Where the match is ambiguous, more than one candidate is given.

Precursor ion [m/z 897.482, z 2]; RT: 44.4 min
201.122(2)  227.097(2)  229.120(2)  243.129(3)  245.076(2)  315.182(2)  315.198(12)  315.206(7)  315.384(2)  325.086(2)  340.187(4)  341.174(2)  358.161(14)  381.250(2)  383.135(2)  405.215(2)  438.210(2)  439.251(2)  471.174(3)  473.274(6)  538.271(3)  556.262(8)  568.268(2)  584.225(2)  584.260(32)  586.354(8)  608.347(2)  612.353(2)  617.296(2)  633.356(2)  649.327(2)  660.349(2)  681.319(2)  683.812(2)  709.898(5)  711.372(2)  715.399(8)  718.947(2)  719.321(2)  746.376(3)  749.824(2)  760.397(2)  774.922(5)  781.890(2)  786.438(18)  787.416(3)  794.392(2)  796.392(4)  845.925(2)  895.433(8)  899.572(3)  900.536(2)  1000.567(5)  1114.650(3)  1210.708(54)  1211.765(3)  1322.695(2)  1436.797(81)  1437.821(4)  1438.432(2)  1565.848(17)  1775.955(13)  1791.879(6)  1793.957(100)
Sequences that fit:
1. IDEPEPLTIAELGTPAK	confident
Modifications: none
Molecular formula: C80H132N18O28
Monoisotopic mass: 1792.9458 Da
Intensity explained: 77%
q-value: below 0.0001
Protein: 23S rRNA Gm2251 methyltransferase (CCNA_01297, A0A0H3C674)
Protein positions: 107-123
Order not shown by the fragments: I1-D2, P4-E5, G13-T14, P15-K17
Marked peaks: 1793.957 [parent] | 1436.797 [y14] | 1210.708 [y12] | 584.260 [b5] | 786.438 [y8] | 1565.848 [y15] | 358.161 [b3] | 715.399 [y7] | 556.262 [a5] | 895.433 [b8] | 586.354 [y6] | 315.206 [y3] | 473.274 [y5] | 1000.567 [y10] | 774.922 [y15-17(2+)] | 709.898 [y14-18(2+)] | 340.187 [int. EPL] | 471.174 [int. DEPE] | 681.319 [b6] | 201.122 [a2] | 794.392 [b7] | 229.120 [b2] | 245.076 [int. DE]

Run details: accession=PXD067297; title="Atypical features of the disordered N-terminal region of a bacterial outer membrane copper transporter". Species: Caulobacter vibrioides NA1000. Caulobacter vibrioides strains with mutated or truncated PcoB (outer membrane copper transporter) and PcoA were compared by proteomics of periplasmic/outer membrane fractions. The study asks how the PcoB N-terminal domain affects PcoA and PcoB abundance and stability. Experimental condition: strain: NA1000; medium: PYE. Protein digestion was performed with trypsin. Instrument for these spectra: timsTOF Pro.